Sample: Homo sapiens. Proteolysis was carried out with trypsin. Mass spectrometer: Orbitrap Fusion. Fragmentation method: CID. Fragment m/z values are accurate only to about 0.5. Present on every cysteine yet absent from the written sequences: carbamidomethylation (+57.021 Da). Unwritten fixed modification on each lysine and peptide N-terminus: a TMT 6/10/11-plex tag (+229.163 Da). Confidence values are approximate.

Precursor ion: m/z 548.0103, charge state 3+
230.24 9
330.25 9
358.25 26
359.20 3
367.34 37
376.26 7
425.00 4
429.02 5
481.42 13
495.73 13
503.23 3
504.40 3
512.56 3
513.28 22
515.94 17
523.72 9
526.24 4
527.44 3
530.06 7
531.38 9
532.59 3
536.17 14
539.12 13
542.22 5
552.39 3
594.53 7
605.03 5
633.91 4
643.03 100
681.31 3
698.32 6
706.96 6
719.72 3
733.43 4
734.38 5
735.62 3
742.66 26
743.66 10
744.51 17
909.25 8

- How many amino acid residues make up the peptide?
  Peptide length = 8 residues.

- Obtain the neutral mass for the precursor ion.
  Subtract 1.00728 from the m/z and multiply the result by 3: 1641.009 Da.

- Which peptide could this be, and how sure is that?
  QPPEIDKK (confidence 0.99)

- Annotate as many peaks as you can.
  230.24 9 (n/a)
330.25 9 (a1)
358.25 26 (b1)
359.20 3 (n/a)
367.34 37 (y2++)
376.26 7 (y1)
425.00 4 (y3++)
429.02 5 (n/a)
481.42 13 (y4++)
495.73 13 (n/a)
503.23 3 (n/a)
504.40 3 (n/a)
512.56 3 (n/a)
513.28 22 (n/a)
515.94 17 (n/a)
523.72 9 (n/a)
526.24 4 (n/a)
527.44 3 (n/a)
530.06 7 (n/a)
531.38 9 (n/a)
532.59 3 (n/a)
536.17 14 (n/a)
539.12 13 (n/a)
542.22 5 (p-H2O+++)
552.39 3 (b3)
594.53 7 (y6++)
605.03 5 (n/a)
633.91 4 (n/a)
643.03 100 (y7++)
681.31 3 (b4)
698.32 6 (n/a)
706.96 6 (n/a)
719.72 3 (n/a)
733.43 4 (y2)
734.38 5 (n/a)
735.62 3 (n/a)
742.66 26 (n/a)
743.66 10 (n/a)
744.51 17 (n/a)
909.25 8 (n/a)

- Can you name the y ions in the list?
  y1, y2, y3, y4, y6 and y7.

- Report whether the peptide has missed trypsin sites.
  Yes, 1: after K7.

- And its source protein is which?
  Protein LYRIC (MTDH, Q86UE4), residues 151 to 158.